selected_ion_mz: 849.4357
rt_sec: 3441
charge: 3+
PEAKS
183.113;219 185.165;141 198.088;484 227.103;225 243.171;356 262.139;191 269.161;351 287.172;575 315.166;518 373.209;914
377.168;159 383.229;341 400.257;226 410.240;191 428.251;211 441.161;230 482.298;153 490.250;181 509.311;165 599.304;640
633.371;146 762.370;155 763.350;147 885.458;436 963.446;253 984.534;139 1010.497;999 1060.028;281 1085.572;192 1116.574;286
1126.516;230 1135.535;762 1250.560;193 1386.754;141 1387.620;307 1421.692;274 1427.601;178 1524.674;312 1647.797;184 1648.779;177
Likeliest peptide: GTGVIVPTLAIHHDPEFYPEPEK
Confidence in the match: fairly confident
Other possibilities: none found
Molecular formula: C118H176N28O35
Share of listed intensity explained: 65%
Bond coverage: 10 of 22
Source protein: Probable cytochrome P450 6a20 (Cyp6a20, Q9V773)
Location: 394-416
Organism: Drosophila melanogaster
Observed mass: 2545.285 Da
Assignments: y17²⁺ (1010.50), y3 (373.21), y9 (1135.54), y5 (599.30), a4 (287.17), b4 (315.17), b3-H2O (198.09), internal PTLA (383.23), y12 (1524.67), y11 (1387.62), y19²⁺ (1116.57), y18²⁺ (1060.03), a5 (400.26), internal PE (227.10), b5 (428.25), y10 (1250.56), b5-H2O (410.24), b6-H2O (509.31), y6 (762.37), internal PTLAIH (633.37)

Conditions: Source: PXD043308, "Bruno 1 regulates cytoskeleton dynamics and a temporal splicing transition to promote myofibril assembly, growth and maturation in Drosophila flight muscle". The analysed material came from Drosophila melanogaster. Conditions of this sample: material: flight muscle. Digestion was done with trypsin. Tandem mass spectra were obtained on Q Exactive HF by means of HCD fragmentation.